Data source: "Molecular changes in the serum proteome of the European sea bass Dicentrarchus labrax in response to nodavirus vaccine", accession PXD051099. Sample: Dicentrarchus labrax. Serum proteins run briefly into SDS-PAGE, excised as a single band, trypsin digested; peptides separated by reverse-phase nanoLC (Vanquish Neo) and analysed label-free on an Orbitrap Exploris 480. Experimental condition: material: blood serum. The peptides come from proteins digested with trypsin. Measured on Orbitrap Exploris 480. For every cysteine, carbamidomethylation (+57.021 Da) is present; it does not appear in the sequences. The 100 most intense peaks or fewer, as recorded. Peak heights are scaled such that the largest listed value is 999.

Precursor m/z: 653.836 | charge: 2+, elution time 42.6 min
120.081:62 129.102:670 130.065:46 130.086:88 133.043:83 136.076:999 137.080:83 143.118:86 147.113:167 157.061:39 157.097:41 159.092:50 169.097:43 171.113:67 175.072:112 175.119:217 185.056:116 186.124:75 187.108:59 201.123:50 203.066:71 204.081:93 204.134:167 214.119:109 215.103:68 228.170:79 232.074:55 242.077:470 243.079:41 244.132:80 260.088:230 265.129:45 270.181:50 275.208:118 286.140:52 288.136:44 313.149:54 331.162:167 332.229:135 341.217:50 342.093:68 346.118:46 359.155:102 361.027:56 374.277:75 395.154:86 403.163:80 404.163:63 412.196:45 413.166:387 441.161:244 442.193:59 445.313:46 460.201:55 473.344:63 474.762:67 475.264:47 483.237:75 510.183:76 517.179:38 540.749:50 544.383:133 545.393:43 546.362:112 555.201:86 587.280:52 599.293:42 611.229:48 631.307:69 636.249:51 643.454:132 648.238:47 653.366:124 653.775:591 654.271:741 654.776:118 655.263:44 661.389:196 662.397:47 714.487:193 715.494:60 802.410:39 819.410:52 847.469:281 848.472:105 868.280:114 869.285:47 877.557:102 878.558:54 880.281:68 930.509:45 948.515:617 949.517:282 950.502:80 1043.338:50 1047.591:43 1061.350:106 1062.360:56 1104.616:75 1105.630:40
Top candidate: N[Deamidated]SGVTWDTLKGK - firm
PTMs: deamidation on N1
Calculated monoisotopic mass: 1305.6565 Da
Bonds covered: 10 of 11
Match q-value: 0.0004
Stretches of unproven order: N1-S2
Interpreted peaks: y(1)-18 (129.102), y(1)-17 (130.086), y(1) (147.113), imm W (159.092), a(2) (175.072), b(2)-18 (185.056), y(2)-18 (186.124), y(2)-17 (187.108), b(2) (203.066), y(2) (204.134), b(3)-18 (242.077), b(3)-18 M+1 (243.079), b(3) (260.088), a(4) (331.162), y(3) (332.229), b(4) (359.155), internal-TWD (403.163), b(5)-18 (442.193), y(4) (445.313), b(5) (460.201), y(8)^2+ (474.762), y(8)^2+ M+1 (475.264), y(5) (546.362), y(6) (661.389), y(6) M+1 (662.397), y(7) (847.469), y(7) M+1 (848.472), y(8)-18 (930.509), y(8) (948.515), y(8) M+1 (949.517), y(9) (1047.591)